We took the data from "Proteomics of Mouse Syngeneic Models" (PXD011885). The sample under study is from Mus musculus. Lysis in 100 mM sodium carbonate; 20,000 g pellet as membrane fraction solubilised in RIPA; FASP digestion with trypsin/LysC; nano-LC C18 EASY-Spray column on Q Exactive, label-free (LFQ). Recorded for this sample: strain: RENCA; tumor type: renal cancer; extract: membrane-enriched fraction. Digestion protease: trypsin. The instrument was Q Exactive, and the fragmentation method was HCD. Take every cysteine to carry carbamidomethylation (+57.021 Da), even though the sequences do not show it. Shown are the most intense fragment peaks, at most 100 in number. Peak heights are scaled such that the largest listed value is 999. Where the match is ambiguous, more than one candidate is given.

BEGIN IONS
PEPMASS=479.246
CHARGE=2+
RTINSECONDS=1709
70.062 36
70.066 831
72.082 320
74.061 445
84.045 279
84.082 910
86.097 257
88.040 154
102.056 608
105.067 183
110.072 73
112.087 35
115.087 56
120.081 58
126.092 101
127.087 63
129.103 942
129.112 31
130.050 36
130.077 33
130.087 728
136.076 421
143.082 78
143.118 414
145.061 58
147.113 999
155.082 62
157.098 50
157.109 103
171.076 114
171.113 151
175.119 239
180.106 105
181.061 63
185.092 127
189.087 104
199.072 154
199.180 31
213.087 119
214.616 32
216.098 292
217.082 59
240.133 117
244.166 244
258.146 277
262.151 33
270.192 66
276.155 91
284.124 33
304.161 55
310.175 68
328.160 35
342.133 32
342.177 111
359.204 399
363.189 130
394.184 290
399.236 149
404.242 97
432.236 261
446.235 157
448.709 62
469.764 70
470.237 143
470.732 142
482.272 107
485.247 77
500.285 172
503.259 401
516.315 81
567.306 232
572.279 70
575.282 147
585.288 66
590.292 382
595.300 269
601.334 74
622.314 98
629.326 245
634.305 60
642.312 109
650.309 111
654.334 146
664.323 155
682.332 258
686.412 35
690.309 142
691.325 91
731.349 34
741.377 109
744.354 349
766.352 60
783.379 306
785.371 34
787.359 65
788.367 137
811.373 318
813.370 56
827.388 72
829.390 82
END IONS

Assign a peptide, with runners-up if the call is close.
RGAFYSEK
Chance of being right: 0.99

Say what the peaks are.
84.045 -> immonium E-H2O | 84.082 -> immonium K-NH3 | 102.056 -> immonium E | 112.087 -> immonium R-NH3 | 120.081 -> immonium F | 129.103 -> y1-H2O | 129.112 -> a1 | 130.087 -> y1-NH3 | 136.076 -> immonium Y | 147.113 -> y1 | 258.146 -> y2-H2O | 276.155 -> y2 | 328.160 -> y5-H2O(2+) | 363.189 -> y3 | 404.242 -> a4 | 432.236 -> b4 | 470.237 -> p-H2O(2+) | 470.732 -> p-NH3(2+) | 567.306 -> a5 | 595.300 -> b5 | 654.334 -> a6 | 664.323 -> b6-H2O | 682.332 -> b6 | 744.354 -> y6 | 783.379 -> a7 | 811.373 -> b7

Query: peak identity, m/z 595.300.
The m/z 595.300 peak is b5, meaning the first 5 residues (RGAFY), charge 1+.

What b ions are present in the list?
b4, b5, b6 and b7.

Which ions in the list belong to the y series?
y1, y2, y3 and y6.

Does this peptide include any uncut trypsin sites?
Missed cleavage count: 1; located after R1.